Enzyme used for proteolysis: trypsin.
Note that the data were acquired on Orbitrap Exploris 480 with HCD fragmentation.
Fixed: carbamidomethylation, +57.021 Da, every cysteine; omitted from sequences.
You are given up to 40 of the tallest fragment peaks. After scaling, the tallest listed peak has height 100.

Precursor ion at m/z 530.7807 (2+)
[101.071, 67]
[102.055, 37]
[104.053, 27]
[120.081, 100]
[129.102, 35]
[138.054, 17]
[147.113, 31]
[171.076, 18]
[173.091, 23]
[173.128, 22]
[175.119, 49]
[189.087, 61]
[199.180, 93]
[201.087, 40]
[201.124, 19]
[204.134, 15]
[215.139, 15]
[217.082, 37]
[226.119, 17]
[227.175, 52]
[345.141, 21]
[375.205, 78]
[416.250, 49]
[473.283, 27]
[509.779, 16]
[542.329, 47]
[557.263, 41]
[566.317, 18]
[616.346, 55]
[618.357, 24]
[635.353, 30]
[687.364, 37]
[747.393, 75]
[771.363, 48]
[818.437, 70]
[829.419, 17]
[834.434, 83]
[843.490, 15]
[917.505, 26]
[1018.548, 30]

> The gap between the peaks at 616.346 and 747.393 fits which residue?
They sit 131.047 apart, and that matches methionine (M) (residue mass 131.040).

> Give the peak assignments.
mz,ion
147.113,y1+ +K
375.205,y3+ +PM
616.346,y6+ +GAI
747.393,y7+ +M
201.087,b2+ +EA
129.102,y1-H2O+
102.055,a1+
173.091,a2+
104.053,immonium M

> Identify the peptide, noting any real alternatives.
EAIMGAIPMK
ID confidence: near certain, 99%
Likely also present: SEQLLTVAESLKDR (3+), giving y1+ 175.119, b2+ 217.082, b3+ 345.141, y5+ 618.357, y7+ 818.437, y8+ 917.505, y9+ 1018.548